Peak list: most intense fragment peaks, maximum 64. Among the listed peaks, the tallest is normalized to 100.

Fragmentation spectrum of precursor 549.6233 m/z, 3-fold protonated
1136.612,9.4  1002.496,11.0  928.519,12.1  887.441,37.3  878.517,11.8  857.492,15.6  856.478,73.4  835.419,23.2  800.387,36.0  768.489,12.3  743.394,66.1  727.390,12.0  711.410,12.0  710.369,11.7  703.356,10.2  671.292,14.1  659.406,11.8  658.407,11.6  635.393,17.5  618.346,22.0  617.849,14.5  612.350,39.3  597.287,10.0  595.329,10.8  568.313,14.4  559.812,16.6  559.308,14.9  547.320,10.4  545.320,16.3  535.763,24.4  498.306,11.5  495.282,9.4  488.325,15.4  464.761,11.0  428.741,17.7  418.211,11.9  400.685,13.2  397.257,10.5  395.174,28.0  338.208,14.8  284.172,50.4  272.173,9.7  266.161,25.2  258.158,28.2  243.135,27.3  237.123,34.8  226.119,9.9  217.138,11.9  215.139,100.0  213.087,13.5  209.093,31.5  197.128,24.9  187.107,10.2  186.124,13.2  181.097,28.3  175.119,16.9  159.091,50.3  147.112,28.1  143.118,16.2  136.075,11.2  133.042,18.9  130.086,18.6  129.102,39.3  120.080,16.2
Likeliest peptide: EPWVEQDKFGK(cam)VK - moderate
Peak assignments: imm. W at 159.091; y(1)-H2O at 129.102; b(2)-H2O at 209.093; y(1) at 147.112; b(3)-H2O at 395.174; y(10)^2 iso1 at 618.346; y(1)-NH3 at 130.086; y(5) at 635.393; y(9)-H2O^2 iso1 at 559.812; imm. F at 120.080; y(4) at 488.325; y(9)-H2O^2 at 559.308; y(10)^2 at 617.849; y(9)^2 at 568.313; y(7) at 878.517; y(8)-NH3^2 at 495.282

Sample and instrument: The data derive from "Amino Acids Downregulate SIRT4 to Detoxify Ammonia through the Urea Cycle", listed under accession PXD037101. Source organism: Mus musculus. The sample: material: liver; extract: carbamyl-lysine peptide immunoenrichment. Digested with trypsin. Acquisition details: instrument Orbitrap Fusion Lumos, fragmentation HCD.